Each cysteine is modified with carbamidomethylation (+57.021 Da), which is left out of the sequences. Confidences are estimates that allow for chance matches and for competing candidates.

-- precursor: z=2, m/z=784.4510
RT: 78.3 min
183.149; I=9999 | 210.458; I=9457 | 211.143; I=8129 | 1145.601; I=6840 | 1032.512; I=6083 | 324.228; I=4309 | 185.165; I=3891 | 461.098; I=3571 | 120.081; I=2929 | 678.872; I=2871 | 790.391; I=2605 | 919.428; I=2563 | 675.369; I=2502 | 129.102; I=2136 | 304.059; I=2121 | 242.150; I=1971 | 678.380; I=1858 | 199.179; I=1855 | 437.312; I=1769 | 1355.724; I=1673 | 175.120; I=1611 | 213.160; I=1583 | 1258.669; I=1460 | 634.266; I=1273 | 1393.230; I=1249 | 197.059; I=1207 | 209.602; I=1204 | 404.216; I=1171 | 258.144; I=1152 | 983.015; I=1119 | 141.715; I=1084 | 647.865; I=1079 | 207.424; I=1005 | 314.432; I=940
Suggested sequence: LVPILLEDSALEQK
Assignment confidence: 99%
Other possibilities: none in contention
Mods: none
Precursor error: +0.4 ppm
Intensity explained: 43%
Protein's organism: Toxoplasma gondii
Observed mass: 1566.887 Da
Stretches of unproven order: L1-V2, S9-L11, E12-K14
Annotation: 129.10 -> y1-18 | 185.17 -> a2 | 213.16 -> b2 | 258.14 -> y2-17 | 324.23 -> int. PIL | 404.22 -> y3 | 437.31 -> int. PILL | 675.37 -> y6 | 678.38 -> y12^2 | 790.39 -> y7 | 919.43 -> y8 | 1032.51 -> y9 | 1145.60 -> y10 | 1258.67 -> y11 | 1355.72 -> y12

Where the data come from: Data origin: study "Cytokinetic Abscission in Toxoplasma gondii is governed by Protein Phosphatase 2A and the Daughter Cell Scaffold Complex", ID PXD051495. The sample under study is from Toxoplasma gondii. Protease used: trypsin. Spectrometer: Q Exactive HF.